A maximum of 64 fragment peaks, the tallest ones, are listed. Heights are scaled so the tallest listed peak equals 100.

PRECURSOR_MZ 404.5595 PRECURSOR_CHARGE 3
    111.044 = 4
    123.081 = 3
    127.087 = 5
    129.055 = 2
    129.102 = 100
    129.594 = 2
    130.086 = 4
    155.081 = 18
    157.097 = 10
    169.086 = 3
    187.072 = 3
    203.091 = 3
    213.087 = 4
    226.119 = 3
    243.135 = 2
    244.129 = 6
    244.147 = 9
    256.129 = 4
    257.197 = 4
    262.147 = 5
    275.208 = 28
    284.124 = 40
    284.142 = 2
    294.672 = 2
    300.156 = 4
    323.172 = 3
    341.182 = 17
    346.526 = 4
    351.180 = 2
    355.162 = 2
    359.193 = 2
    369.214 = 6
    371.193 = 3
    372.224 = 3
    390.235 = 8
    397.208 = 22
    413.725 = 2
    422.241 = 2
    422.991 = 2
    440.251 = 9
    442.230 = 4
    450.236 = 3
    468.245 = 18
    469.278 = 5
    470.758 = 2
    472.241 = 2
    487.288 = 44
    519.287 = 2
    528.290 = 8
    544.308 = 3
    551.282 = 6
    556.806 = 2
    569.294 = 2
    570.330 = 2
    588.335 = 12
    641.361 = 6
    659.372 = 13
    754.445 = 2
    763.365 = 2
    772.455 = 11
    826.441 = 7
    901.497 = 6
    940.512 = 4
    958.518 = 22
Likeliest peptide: GVPGELATPDKK
Est. probability: 0.99
Competing matches: nothing close
Modifications: none; Theoretical neutral mass: 1210.6558 Da; Error: +0.8 ppm; Intensity explained: 84%; Bonds covered: 9 of 11; Measured neutral mass: 1210.657 Da
What each peak is: 275.208 -> y2, 390.235 -> y3, 487.288 -> y4, 244.147 -> y4(2+), 588.335 -> y5, 294.672 -> y5(2+), 659.372 -> y6, 772.455 -> y7, 901.497 -> y8, 958.518 -> y9, 528.290 -> y10(2+), 157.097 -> b2, 130.086 -> y1-17, 257.197 -> y2-18, 129.594 -> y2-17(2+), 372.224 -> y3-18, 469.278 -> y4-18, 570.330 -> y5-18, 641.361 -> y6-18, 754.445 -> y7-18, 940.512 -> y9-18, 470.758 -> y9-18(2+), 519.287 -> y10-18(2+), 129.102 -> a2, 127.087 -> internal PG-28, 155.081 -> internal PG, 187.072 -> internal GE, 213.087 -> internal PD, 243.135 -> internal EL, 244.129 -> internal DK, 284.124 -> internal PGE, 300.156 -> internal GEL, 341.182 -> internal PDK, 371.193 -> internal GELA, 397.208 -> internal PGEL, 442.230 -> internal TPDK, 468.245 -> internal PGELA, 569.294 -> internal PGELAT

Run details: This one is from Streptococcus pneumoniae. Digested with trypsin.